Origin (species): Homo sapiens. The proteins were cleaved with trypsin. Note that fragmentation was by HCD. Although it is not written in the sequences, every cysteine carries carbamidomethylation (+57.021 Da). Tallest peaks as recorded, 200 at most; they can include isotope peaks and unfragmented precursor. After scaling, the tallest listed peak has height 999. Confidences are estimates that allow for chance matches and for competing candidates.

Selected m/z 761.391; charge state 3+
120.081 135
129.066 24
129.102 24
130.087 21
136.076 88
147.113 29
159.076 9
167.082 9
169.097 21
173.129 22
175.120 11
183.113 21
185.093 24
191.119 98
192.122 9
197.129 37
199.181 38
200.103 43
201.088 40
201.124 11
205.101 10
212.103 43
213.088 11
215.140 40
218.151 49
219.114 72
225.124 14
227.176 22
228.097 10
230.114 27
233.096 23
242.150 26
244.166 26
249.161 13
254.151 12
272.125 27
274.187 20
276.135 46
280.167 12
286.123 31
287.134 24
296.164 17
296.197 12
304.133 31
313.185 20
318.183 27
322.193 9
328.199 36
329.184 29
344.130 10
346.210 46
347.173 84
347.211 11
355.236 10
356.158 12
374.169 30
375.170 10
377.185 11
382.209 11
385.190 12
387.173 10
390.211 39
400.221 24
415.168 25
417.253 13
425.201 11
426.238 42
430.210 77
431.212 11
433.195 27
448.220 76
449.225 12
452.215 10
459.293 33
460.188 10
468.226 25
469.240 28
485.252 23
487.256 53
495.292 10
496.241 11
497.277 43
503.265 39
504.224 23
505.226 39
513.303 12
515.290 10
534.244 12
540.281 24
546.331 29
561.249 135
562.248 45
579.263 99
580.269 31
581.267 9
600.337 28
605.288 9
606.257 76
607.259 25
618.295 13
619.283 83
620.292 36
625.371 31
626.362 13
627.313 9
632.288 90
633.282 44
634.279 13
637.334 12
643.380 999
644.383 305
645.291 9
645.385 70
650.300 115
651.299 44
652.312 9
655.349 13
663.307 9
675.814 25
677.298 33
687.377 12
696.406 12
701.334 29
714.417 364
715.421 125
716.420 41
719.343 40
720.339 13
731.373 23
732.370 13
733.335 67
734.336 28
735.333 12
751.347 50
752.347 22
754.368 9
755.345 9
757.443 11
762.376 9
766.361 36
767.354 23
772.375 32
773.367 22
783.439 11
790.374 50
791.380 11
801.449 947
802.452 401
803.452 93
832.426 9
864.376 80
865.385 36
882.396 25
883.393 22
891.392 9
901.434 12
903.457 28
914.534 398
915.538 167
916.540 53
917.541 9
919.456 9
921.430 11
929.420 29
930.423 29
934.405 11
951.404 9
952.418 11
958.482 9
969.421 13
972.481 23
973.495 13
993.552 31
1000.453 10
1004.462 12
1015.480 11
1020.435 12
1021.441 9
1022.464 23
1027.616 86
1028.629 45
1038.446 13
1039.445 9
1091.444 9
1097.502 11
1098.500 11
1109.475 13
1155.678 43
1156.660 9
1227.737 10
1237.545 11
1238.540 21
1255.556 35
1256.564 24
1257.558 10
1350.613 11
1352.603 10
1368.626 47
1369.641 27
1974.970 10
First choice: AFQTMATMSSAQLISAPSLQAK, confident
PTMs: none; Molecular formula: C98H164N26O32S2; Monoisotopic mass: 2281.1446 Da; Bond coverage: 19 of 21; Stretches of unproven order: A1-F2, S10-A11
Labelled peaks:
147.113	y1
218.151	y2
346.210	y3
459.293	y4
546.331	y5
643.380	y6
322.193	y6++
714.417	y7
801.449	y8
914.534	y9
1027.616	y10
1155.678	y11
219.114	b2
347.173	b3
448.220	b4
579.263	b5
650.300	b6
751.347	b7
882.396	b8
969.421	b9
1255.556	b12
1368.626	b13
129.102	y1-H2O
130.087	y1-NH3
201.124	y2-NH3
328.199	y3-H2O
329.184	y3-NH3
625.371	y6-H2O
313.185	y6-H2O++
696.406	y7-H2O
783.439	y8-H2O
430.210	b4-H2O
561.249	b5-H2O
632.288	b6-H2O
733.335	b7-H2O
864.376	b8-H2O
951.404	b9-H2O
1038.446	b10-H2O
1109.475	b11-H2O
1237.545	b12-H2O
1350.613	b13-H2O
191.119	a2
159.076	int(SA)
167.082	int(PS-H2O)
169.097	int(AP)
185.093	int(PS)
199.181	int(LI-CO)
200.103	int(AQ)
205.101	int(TM-CO)
212.103	int(QT-H2O)
227.176	int(LI)
230.114	int(QT)
233.096	int(TM)
242.150	int(QL)
276.135	int(FQ)
286.123	int(TMA-H2O)
287.134	int(SAQ)
304.133	int(TMA)
355.236	int(QLI)
374.169	int(SSAQ)
377.185	int(FQT)
400.221	int(SAQL)
426.238	int(PSLQ)
497.277	int(PSLQA)
120.081	F immonium
192.122	a2 M+1
347.211	y3 M+1
375.170	int(SSAQ) M+1
431.212	b4-H2O M+1
449.225	b4 M+1
562.248	b5-H2O M+1
580.269	b5 M+1
581.267	b5 M+2
644.383	y6 M+1
645.385	y6 M+2
651.299	b6 M+1
715.421	y7 M+1
716.420	y7 M+2
734.336	b7-H2O M+1
735.333	b7-H2O M+2
752.347	b7 M+1
802.452	y8 M+1
803.452	y8 M+2
865.385	b8-H2O M+1
883.393	b8 M+1
915.538	y9 M+1
916.540	y9 M+2
917.541	y9 M+3
1028.629	y10 M+1
1039.445	b10-H2O M+1
1256.564	b12 M+1
1257.558	b12 M+2
1369.641	b13 M+1